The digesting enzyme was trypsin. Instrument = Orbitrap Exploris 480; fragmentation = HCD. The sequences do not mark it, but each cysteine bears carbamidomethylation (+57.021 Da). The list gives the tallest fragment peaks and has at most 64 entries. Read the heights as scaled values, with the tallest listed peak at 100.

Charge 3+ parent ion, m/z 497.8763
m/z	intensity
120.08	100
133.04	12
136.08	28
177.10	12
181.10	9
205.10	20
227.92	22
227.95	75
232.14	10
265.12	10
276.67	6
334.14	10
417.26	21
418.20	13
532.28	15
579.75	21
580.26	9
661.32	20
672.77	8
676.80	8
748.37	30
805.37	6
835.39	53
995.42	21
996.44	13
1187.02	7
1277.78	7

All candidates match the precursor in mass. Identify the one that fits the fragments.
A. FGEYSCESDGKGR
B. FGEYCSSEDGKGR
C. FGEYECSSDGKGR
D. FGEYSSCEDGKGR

Candidate B. Count of matched b and y ions: 9 for A, 12 for B, 8 for C and 9 for D.

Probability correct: 0.99
Fragment annotation: 120.08 -> imm(F) | 133.04 -> imm(C(cam)) | 136.08 -> imm(Y) | 177.10 -> a2 | 205.10 -> b2 | 232.14 -> y2 | 334.14 -> b3 | 417.26 -> y4 | 418.20 -> y8(2+) | 532.28 -> y5 | 579.75 -> y10(2+) | 661.32 -> y6 | 672.77 -> y12(2+) | 748.37 -> y7 | 835.39 -> y8 | 995.42 -> y9